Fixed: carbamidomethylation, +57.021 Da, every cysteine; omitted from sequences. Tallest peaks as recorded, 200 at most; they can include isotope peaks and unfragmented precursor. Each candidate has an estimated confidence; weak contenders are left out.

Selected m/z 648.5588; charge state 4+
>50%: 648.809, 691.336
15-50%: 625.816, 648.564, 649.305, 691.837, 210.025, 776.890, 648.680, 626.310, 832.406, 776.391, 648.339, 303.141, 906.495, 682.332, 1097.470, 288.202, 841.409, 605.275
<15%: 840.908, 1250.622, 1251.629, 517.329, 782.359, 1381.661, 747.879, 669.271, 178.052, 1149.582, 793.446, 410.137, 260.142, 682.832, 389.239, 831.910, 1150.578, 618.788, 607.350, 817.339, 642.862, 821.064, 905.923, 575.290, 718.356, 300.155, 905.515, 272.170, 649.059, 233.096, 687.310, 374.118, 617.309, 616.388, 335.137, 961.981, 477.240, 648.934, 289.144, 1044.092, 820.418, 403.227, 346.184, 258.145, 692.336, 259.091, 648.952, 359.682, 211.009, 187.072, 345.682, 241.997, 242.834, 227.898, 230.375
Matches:
1. MKDFM[Oxidation]LEEGIMTDEEMKKLEK, probability 90%
2. M[Oxidation]KDFMLEEGIMTDEEMKKLEK, probability 10%
Elemental formula: C110H183N25O38S4; Monoisotopic mass: 2590.2039 Da; Precursor mass error: +0.9 ppm; Intensity explained: 68%; Backbone bonds with an ion: 12 of 20; Precursor neutral mass: 2590.206 Da; Order taken from the database: M1-K2, D3-M5, D13-E14, E15-K17, L19-K21
What each peak is under the best match: 648.809 prec++++ iso1, 691.336 y11++, 625.816 y10++, 648.564 prec++++, 691.837 y11++ iso1, 776.890 y13++ iso1, 626.310 y10++ iso1, 832.406 y14-NH3++, 776.391 y13++, 682.332 y11-H2O++, 1097.470 b9, 841.409 y14++ iso1, 605.275 b5-CH4SO, 840.908 y14++, 1250.622 y10, 1251.629 y10 iso1, 517.329 y4, 782.359 b6, 1381.661 y11, 747.879 y12++, 669.271 b5, 1149.582 y9, 410.137 internal DFM[Oxidation], 260.142 b2, 682.832 y11-H2O++ iso1, 389.239 y3, 831.910 y14-H2O++, 1150.578 y9 iso1, 575.290 y9++, 718.356 b6-CH4SO, 300.155 internal EGI, 905.515 y7, 649.059 prec++++ iso2, 233.096 internal MT, 374.118 internal DEE, 617.309 y10-NH3++, 335.137 b5++, 961.981 y16++, 346.184 internal IMT, 258.145 y2-H2O, 692.336 y11++ iso2, 259.091 internal EE, 187.072 internal EG

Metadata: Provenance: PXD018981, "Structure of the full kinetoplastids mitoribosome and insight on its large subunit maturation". Species in the dataset: Leishmania tarentolae and Trypanosoma cruzi cruzi. These spectra were measured on Q Exactive.